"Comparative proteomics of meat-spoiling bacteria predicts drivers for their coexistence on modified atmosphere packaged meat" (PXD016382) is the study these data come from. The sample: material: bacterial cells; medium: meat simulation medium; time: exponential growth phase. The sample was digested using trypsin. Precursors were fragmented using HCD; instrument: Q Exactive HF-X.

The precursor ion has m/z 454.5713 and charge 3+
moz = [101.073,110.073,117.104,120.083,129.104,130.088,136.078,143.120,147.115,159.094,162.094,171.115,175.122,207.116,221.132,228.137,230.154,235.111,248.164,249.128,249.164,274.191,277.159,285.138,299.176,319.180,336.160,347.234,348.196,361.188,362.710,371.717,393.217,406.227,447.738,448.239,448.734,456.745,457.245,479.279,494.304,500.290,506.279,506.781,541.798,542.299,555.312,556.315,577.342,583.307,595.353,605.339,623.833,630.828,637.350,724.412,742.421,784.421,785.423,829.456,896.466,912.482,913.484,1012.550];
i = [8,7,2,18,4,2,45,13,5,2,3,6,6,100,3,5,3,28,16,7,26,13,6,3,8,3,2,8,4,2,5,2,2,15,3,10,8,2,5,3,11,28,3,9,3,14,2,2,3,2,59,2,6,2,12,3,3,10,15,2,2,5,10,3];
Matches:
- TSDRLEWIEGR (85%)
PTMs: none; Precursor error: +13.6 ppm; Share of listed intensity explained: 3%; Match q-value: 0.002; From protein: UDP-N-acetylmuramoyl-tripeptide--D-alanyl-D-alanine ligase (murF, A0A291C1D6); Position in protein: 313-323; Protein's organism: Brochothrix thermosphacta; Precursor neutral mass: 1360.692 Da; Order not shown by the fragments: S2-I8, E9-G10
Fragment assignments: 159.094 -> imm. W; 175.122 -> y1; 361.188 -> y3; 457.245 -> y4-NH3; 630.828 -> y10++